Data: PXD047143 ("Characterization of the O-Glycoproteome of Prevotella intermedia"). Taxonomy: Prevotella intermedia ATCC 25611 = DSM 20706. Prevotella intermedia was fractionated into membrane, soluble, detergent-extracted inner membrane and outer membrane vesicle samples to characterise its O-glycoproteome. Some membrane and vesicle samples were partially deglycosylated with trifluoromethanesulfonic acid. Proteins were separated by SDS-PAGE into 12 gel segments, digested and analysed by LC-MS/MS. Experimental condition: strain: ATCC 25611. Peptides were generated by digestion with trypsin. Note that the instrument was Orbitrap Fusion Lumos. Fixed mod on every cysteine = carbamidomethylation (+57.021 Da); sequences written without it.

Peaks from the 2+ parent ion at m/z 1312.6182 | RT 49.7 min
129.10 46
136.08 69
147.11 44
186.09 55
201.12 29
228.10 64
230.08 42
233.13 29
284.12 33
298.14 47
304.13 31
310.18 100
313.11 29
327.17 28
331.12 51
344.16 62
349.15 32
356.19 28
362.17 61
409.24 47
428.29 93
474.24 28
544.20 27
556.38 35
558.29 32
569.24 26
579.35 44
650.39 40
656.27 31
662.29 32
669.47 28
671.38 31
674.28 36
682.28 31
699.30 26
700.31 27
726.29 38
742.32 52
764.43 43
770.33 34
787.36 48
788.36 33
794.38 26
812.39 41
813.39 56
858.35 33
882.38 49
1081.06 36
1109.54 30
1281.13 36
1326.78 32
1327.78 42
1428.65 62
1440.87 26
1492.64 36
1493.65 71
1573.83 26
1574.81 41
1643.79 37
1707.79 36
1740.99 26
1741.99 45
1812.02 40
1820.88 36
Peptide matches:
1. DNTPYTIITIGFDKYGVACNM(ox)SK, 45%
2. DNTPYTIITLGFDKYGVACNM(ox)SK, 45%
Precursor neutral mass: 2623.222 Da
Fragment assignments for the leading candidate:
y1+ 147.11
y6+ 726.29
y8+ 882.38
y13+ 1492.64
b2+ 230.08
b3+ 331.12
y1-H2O+ 129.10
y6-CH4SO+ 662.29
y10-CH4SO+ 1109.54
y13-CH4SO+ 1428.65
b3-H2O+ 313.11
b6-H2O+ 674.28
b7-H2O+ 787.36
Imm-Y 136.08